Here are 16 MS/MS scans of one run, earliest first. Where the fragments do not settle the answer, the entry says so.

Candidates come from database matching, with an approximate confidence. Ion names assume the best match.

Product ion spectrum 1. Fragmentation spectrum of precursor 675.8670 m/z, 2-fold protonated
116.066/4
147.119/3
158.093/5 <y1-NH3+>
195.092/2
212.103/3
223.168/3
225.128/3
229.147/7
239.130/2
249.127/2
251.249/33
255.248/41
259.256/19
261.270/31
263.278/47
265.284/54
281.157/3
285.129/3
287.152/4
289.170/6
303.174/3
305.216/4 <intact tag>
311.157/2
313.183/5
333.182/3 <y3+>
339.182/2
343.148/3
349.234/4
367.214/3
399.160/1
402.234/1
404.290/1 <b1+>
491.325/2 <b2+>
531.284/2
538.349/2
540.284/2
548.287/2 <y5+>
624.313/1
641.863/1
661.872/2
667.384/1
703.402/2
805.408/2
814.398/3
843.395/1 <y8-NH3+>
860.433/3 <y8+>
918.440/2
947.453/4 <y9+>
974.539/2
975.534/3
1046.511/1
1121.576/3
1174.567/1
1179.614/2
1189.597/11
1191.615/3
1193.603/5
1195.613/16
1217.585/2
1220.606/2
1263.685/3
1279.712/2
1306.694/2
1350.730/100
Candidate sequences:
* [+304.2071]-VSPNTQSGTR | probable, 90%
Calculated mass: 1349.7224 Da; Explained intensity: 5%; Measured neutral mass: 1349.719 Da

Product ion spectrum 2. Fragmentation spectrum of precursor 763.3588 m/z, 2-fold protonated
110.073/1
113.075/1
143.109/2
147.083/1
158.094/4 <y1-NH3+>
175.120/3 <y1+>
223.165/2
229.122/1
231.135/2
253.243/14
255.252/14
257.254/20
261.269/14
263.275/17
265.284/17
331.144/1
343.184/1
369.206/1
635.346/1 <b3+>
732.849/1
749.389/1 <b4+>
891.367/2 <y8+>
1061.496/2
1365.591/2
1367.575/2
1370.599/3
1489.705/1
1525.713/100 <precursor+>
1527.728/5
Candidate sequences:
* [+304.2071]-C[+57.0215]AVNC[+57.0215]AGEQGR | probable, 90%
Calculated mass: 1524.7098 Da; Explained intensity: 47%; From protein: Tubulin-specific chaperone E (Tbce, A0A8C2MZP0); Protein's organism: Cricetulus griseus; Measured neutral mass: 1524.703 Da

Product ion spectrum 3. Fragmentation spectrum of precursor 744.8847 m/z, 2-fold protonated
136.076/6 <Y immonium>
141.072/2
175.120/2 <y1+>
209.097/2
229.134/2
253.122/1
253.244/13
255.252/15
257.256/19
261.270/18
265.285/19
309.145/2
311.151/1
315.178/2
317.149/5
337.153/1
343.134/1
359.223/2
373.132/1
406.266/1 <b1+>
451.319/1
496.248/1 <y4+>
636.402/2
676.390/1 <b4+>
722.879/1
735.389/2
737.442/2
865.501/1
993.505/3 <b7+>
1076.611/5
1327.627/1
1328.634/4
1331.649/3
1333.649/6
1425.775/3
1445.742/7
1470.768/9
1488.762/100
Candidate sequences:
* [+304.2071]-TGNVTSEGTYR | probable, 90%
Calculated mass: 1487.7541 Da; Explained intensity: 5%; From protein: Peroxisomal acyl-coenzyme A oxidase 3 (Acox3, A0A9J7EZI5); Protein's organism: Cricetulus griseus; Measured neutral mass: 1487.755 Da

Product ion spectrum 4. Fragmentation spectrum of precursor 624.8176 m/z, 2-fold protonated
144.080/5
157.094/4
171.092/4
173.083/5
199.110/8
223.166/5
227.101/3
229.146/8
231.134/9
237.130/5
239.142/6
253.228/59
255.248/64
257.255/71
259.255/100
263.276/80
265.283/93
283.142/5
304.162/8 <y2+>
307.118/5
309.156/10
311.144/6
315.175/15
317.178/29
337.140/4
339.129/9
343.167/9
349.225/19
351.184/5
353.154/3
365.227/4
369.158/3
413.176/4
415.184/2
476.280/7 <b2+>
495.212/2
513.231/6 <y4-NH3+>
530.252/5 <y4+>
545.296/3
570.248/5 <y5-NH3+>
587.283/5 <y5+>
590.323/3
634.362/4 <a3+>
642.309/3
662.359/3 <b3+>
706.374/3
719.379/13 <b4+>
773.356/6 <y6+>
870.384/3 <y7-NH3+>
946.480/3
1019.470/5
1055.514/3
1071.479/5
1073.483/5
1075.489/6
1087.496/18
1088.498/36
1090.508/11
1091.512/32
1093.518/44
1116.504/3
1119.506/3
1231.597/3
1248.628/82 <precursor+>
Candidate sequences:
* [+304.2071]-GNWGPEER | probable, 90%
Calculated mass: 1247.6219 Da; Explained intensity: 15%; Measured neutral mass: 1247.621 Da

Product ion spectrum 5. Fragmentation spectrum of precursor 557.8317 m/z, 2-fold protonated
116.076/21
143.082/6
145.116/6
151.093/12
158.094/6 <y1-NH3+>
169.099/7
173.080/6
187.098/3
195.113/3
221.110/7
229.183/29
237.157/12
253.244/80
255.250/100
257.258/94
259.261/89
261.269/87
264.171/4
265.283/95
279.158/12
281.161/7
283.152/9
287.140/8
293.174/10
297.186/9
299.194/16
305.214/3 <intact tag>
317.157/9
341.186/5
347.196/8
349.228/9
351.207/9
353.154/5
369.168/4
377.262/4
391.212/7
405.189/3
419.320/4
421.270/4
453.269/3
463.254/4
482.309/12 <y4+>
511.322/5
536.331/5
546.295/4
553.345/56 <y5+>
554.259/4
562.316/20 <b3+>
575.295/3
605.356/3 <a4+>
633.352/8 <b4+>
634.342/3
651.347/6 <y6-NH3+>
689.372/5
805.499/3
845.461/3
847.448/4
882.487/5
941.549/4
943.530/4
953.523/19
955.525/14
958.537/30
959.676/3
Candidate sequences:
* [+304.2071]-AADAPLPR | probable, 85%
Calculated mass: 1113.6467 Da; Explained intensity: 11%; Measured neutral mass: 1113.649 Da

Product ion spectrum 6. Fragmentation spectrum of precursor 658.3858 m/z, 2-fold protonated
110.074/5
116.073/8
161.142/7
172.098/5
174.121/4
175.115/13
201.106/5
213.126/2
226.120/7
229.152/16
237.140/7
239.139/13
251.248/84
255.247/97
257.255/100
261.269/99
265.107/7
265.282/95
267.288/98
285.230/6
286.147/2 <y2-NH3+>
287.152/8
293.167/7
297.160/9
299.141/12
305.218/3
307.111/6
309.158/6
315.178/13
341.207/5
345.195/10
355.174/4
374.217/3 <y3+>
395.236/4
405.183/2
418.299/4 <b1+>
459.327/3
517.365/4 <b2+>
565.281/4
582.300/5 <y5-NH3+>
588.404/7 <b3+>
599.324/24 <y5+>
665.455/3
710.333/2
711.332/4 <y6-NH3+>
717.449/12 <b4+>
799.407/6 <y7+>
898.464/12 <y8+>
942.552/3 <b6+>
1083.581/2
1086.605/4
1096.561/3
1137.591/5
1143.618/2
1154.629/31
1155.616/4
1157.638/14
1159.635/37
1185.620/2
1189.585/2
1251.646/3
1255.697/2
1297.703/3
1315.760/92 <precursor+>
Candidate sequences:
* [+304.2071]-IVAEPQAQR | probable, 90%
Calculated mass: 1314.7580 Da; Explained intensity: 17%; From protein: La-related protein 4B isoform X1 (Larp4b, A0A9J7FI18); Protein's organism: Cricetulus griseus; Measured neutral mass: 1314.757 Da

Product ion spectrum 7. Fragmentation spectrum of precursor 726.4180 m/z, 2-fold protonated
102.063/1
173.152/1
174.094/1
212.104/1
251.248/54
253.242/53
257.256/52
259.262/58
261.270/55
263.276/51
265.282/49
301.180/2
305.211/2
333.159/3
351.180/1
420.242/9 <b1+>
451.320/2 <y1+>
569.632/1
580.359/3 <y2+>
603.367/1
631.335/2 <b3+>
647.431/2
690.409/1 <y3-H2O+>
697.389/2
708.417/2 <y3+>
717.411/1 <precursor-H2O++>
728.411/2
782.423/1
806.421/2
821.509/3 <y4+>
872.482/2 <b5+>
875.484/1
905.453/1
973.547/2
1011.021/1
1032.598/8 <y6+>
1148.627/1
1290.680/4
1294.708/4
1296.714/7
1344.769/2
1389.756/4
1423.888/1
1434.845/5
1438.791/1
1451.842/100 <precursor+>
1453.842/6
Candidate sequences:
* [+304.2071]-DPNLQEK[+304.2071] | probable, 90%
Calculated mass: 1450.8277 Da; Explained intensity: 24%; Measured neutral mass: 1450.821 Da

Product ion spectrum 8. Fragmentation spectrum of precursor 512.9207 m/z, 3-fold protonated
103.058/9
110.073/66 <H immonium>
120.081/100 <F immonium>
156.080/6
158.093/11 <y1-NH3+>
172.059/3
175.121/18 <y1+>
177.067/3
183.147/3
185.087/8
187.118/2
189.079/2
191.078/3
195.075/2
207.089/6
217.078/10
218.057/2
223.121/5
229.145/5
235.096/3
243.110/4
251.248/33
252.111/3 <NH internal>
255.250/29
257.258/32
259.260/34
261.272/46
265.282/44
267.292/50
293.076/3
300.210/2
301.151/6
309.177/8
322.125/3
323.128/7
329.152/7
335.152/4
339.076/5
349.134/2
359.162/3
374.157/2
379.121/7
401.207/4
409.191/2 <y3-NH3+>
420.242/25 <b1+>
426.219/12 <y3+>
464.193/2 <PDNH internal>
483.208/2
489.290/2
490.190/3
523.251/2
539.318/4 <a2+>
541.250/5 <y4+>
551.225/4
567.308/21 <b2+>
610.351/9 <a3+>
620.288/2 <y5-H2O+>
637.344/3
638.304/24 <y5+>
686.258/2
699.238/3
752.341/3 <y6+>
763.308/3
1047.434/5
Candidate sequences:
* [+304.2071]-DFAFNPDNHR | confident, 99%
Calculated mass: 1535.7442 Da; Explained intensity: 41%; Measured neutral mass: 1535.740 Da

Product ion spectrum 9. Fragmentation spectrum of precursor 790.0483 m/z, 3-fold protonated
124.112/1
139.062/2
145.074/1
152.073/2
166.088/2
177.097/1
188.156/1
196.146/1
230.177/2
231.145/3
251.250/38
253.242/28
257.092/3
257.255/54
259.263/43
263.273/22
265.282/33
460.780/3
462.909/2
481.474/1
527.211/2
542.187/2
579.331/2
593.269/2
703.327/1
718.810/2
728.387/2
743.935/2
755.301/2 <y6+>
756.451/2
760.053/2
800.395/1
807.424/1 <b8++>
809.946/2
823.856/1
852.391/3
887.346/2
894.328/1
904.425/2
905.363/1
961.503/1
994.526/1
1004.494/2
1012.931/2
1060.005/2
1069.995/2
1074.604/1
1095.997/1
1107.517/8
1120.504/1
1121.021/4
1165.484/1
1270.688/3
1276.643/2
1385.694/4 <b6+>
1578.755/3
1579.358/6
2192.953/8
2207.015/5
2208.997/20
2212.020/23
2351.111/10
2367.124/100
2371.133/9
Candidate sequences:
* [+304.2071]-C[+57.0215]VC[+57.0215]K[+304.2071]DNVEGFSC[+57.0215]ER | possible, 60%
Measured neutral mass: 2367.123 Da

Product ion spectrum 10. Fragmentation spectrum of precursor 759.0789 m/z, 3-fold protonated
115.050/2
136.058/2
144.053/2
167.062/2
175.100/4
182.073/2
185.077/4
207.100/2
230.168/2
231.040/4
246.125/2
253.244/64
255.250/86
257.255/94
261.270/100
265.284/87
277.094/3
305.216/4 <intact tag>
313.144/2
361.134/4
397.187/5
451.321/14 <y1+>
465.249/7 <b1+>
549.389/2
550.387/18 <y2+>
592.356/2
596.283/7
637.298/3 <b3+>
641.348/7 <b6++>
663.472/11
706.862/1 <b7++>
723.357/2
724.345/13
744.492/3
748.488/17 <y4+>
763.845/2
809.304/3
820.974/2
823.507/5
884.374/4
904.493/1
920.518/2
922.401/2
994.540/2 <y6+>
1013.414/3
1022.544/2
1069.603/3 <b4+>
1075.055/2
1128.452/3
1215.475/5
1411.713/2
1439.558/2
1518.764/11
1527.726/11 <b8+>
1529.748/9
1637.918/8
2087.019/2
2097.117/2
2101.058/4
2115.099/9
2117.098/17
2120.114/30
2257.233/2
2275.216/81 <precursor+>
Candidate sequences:
* [+304.2071]-C[+57.0215]GDK[+304.2071]PDMDPTVK[+304.2071] | probable, 90%
Calculated mass: 2274.2170 Da; Explained intensity: 21%; From protein: Elongator complex protein 1 (Elp1, G3H9F5); Protein's organism: Cricetulus griseus; Measured neutral mass: 2274.215 Da

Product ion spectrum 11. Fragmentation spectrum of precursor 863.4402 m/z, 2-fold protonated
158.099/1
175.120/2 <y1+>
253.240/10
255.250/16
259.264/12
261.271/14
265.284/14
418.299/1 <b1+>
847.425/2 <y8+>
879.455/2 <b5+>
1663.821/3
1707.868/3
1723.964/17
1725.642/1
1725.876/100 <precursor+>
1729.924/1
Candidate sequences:
* [+304.2071]-LMNTDGTTLQDGR | probable, 90%
Calculated mass: 1724.8688 Da; Explained intensity: 53%; Measured neutral mass: 1724.866 Da

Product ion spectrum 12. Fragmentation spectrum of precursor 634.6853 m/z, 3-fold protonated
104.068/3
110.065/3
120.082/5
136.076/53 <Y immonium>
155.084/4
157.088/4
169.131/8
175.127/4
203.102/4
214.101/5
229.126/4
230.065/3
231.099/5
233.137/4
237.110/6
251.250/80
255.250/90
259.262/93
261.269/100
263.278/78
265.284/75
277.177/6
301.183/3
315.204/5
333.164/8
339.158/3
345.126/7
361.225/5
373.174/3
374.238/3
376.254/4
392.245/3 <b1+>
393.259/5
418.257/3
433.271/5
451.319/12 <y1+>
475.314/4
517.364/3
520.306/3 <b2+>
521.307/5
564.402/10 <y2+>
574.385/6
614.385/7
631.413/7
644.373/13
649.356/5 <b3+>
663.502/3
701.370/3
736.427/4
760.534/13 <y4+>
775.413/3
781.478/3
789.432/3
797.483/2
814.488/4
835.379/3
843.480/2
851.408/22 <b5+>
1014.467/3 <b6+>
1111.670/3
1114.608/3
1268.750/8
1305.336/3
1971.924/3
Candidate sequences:
* [+304.2071]-SQESDYQPVIK[+304.2071] | probable, 90%
Calculated mass: 1901.0391 Da; Explained intensity: 15%; From protein: Intraflagellar transport 74 (Ift74, A0A8C2MPB1); Protein's organism: Cricetulus griseus; Measured neutral mass: 1901.034 Da

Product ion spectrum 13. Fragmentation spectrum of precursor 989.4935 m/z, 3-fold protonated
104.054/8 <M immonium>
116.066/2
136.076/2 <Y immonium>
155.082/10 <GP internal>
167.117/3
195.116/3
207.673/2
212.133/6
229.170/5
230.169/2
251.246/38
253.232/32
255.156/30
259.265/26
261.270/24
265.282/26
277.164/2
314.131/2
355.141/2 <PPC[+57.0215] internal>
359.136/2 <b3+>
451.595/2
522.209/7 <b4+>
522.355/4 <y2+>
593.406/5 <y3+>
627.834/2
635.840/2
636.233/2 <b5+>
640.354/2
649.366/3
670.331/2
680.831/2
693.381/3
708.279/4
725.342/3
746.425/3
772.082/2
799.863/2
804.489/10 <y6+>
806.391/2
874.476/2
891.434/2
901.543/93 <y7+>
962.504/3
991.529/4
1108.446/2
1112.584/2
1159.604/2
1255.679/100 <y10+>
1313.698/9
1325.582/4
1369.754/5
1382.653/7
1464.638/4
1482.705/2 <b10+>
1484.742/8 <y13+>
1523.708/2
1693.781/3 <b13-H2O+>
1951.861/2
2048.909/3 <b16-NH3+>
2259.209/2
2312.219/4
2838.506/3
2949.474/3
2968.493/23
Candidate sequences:
* [+42.0106]-AMNYNAK[+304.2071]DEVDGGPPC[+57.0215]PPGGAAK[+304.2071] | probable, 90%
Calculated mass: 2965.4559 Da; Explained intensity: 45%; From protein: Cell cycle control protein 50A (Tmem30a, A0A9J7JNA4); Protein's organism: Cricetulus griseus; Measured neutral mass: 2965.459 Da

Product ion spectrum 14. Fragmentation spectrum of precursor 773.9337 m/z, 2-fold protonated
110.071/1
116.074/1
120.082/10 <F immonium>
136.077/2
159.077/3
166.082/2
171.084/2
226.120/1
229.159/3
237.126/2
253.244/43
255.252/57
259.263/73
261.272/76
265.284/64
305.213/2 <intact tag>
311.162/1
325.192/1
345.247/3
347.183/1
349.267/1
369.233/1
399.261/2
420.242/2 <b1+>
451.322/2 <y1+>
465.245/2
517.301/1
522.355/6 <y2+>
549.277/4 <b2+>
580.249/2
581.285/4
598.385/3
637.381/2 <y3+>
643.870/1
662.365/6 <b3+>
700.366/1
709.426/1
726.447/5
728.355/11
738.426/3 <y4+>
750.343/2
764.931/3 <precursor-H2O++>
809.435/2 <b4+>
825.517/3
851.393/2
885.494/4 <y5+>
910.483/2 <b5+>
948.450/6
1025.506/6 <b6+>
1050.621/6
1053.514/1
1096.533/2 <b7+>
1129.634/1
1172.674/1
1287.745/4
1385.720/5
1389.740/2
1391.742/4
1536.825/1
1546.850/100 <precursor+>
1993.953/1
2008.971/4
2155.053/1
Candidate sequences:
* [+304.2071]-DELFTDAK[+304.2071] | probable, 90%
Calculated mass: 1545.8536 Da; Explained intensity: 27%; From protein: Carnitine O-palmitoyltransferase 2, mitochondrial (Cpt2, G3GTN3); Protein's organism: Cricetulus griseus; Measured neutral mass: 1545.853 Da

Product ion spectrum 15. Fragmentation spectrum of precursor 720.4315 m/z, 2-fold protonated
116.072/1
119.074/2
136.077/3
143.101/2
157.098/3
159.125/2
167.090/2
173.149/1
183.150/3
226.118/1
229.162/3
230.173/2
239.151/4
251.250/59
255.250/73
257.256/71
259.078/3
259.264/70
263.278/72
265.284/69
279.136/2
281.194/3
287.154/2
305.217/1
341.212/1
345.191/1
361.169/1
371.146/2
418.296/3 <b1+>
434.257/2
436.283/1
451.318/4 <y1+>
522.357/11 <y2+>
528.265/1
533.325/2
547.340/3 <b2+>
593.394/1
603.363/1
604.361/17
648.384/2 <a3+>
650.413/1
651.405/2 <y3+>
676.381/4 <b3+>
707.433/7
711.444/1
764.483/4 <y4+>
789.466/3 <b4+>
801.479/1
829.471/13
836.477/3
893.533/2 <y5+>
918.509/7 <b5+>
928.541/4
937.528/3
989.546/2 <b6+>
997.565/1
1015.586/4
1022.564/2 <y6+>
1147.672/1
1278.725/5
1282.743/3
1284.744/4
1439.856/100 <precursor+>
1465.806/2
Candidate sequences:
* [+304.2071]-LEELEAK[+304.2071] | likely, 65%
* [+304.2071]-LEEIEAK[+304.2071] | unlikely, 25%
These differ only by I and L, which have the same mass.
Measured neutral mass: 1438.848 Da

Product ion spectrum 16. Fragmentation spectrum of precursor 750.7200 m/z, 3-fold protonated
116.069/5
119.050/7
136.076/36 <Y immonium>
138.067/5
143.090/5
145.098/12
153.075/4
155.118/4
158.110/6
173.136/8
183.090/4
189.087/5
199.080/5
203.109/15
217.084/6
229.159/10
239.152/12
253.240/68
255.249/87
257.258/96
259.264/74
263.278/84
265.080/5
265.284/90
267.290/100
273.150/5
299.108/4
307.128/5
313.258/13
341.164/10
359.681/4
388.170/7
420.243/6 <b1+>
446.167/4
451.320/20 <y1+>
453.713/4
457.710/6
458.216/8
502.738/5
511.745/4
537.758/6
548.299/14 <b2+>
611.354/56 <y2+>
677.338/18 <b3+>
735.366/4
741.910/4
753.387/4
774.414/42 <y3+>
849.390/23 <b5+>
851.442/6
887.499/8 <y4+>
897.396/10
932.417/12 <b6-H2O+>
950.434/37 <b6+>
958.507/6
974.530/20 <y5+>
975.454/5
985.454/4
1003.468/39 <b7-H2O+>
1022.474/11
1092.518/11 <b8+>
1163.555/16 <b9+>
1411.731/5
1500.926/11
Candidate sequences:
* [+304.2071]-DQEGDTAAALSLYC[+57.0215]K[+304.2071] | confident, 99%
Calculated mass: 2249.1495 Da; Explained intensity: 29%; Measured neutral mass: 2249.138 Da

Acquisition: The sample material stems from Cricetulus griseus. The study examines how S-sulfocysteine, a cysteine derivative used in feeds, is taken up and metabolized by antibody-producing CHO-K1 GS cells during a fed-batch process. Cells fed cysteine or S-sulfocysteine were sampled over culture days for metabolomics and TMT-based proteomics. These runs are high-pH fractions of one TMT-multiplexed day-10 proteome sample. Recorded for this sample: run type: fraction series; strain: CHO-K1 GS; material: cells; extract: tryptic peptides, high pH reversed-phase fraction; fraction: fraction 2. Digested with trypsin. The peptides were measured on timsTOF Pro.